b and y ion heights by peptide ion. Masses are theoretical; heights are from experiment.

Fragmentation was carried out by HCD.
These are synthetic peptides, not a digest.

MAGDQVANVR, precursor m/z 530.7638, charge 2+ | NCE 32
175.119 (1500) [y1]; 203.085 (3999) [b2]; 260.106 (1200) [b3]; 274.187 (700) [y2]; 343.701 (200) [y6^2]
375.133 (1300) [b4]; 388.230 (1600) [y3]; 459.267 (8501) [y4]; 465.244 (200) [y9^2]; 503.192 (400) [b5]
558.336 (5601) [y5]; 602.260 (200) [b6]; 686.394 (3899) [y6]; 801.421 (1600) [y7]; 858.443 (10000) [y8]
929.480 (4199) [y9]

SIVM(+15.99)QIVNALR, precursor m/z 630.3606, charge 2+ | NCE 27
175.119 (1500) [y1]; 201.123 (6602) [b2]; 288.203 (1200) [y2]; 300.192 (2600) [b3]; 359.240 (1300) [y3]
407.251 (200) [y7^2]; 447.227 (1700) [b4]; 473.283 (4199) [y4]; 480.768 (5898) [y8^2]; 530.303 (10000) [y9^2]
572.352 (7900) [y5]; 575.286 (1200) [b5]; 586.845 (300) [y10^2]; 685.436 (5000) [y6]; 688.370 (1300) [b6]
787.438 (400) [b7]; 813.494 (8599) [y7]; 901.481 (200) [b8]; 960.530 (6001) [y8]; 972.518 (400) [b9]
1059.598 (3301) [y9]; 1085.602 (200) [b10]

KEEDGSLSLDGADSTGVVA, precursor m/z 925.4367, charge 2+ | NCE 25
189.123 (7759) [y2]; 258.145 (1035) [b2]; 288.192 (690) [y3]; 345.213 (690) [y4]; 387.187 (862) [b3]
502.214 (1724) [b4]; 646.268 (1207) [b6]; 648.320 (517) [y7]; 659.294 (1724) [b13^2]; 702.810 (1207) [b14^2]
753.334 (862) [b15^2]; 759.352 (5347) [b7]; 776.378 (1035) [y9]; 781.844 (7070) [b16^2]; 831.379 (10000) [b17^2]
846.384 (2932) [b8]; 880.913 (6035) [b18^2]; 891.405 (862) [y10]; 959.468 (3794) [b9]; 1074.495 (3276) [b10]
1091.521 (690) [y12]; 1131.516 (862) [b11]; 1202.554 (2413) [b12]; 1317.580 (1724) [b13]; 1562.682 (690) [b16]

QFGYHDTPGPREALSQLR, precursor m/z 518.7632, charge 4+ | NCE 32
175.119 (900) [y1]; 288.203 (700) [y2]; 408.567 (700) [y11^3]; 416.262 (600) [y3]; 503.294 (1899) [y4]
526.278 (2600) [y14^3]; 535.309 (1300) [y9^2]; 563.820 (1700) [y10^2]; 580.632 (200) [y15^3]; 599.639 (1801) [y16^3]
612.346 (10000) [y11^2]; 616.378 (200) [y5]; 648.662 (1100) [y17^3]; 662.870 (3799) [y12^2]; 720.384 (3101) [y13^2]
788.913 (1000) [y14^2]; 816.457 (200) [y7]

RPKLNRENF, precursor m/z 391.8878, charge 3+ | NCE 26
166.086 (2727) [y1]; 248.174 (1039) [b4^2]; 254.161 (1428) [b2]; 280.129 (130) [y2]; 382.256 (2208) [b3]
383.246 (909) [b6^2]; 396.704 (260) [y6^2]; 447.767 (1428) [b7^2]; 460.751 (390) [y7^2]; 504.789 (10000) [b8^2]
509.277 (779) [y8^2]; 565.273 (519) [y4]; 679.316 (2467) [y5]; 792.400 (779) [y6]; 1017.548 (130) [y8]

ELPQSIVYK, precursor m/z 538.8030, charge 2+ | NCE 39
147.113 (6899) [y1]; 243.134 (1500) [b2]; 310.176 (10000) [y2]; 409.245 (5801) [y3]; 417.740 (8999) [y7^2]
522.329 (1400) [y4]; 609.361 (7300) [y5]; 737.419 (5498) [y6]; 834.472 (6299) [y7]

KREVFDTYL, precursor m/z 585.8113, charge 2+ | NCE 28
132.102 (2800) [y1]; 285.203 (300) [b2]; 295.165 (7100) [y2]; 388.208 (1899) [b6^2]; 396.213 (700) [y3]
438.732 (4600) [b7^2]; 513.314 (1300) [b4]; 520.264 (6499) [b8^2]; 660.383 (2300) [b5]; 775.410 (8501) [b6]
876.457 (10000) [b7]; 1039.521 (5000) [b8]

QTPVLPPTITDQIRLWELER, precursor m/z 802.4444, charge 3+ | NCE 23
230.114 (2000) [b2]; 426.235 (200) [b4]; 539.319 (800) [b5]; 885.481 (400) [y14^2]; 934.007 (10000) [y15^2]
990.549 (1200) [y16^2]; 1040.083 (200) [y17^2]; 1088.610 (5098) [y18^2]

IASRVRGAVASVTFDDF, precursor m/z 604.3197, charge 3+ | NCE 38
166.086 (10000) [y1]; 185.128 (500) [b2]; 281.113 (2900) [y2]; 342.219 (200) [b6^2]; 370.730 (200) [b7^2]
396.140 (100) [y3]; 406.248 (400) [b8^2]; 428.262 (300) [b4]; 455.783 (400) [b9^2]; 491.301 (1200) [b10^2]
527.330 (100) [b5]; 534.817 (7100) [b11^2]; 584.352 (3401) [b12^2]; 634.875 (4500) [b13^2]; 683.431 (100) [b6]
708.410 (1100) [b14^2]; 765.923 (5498) [b15^2]; 823.436 (4800) [b16^2]; 1068.627 (100) [b11]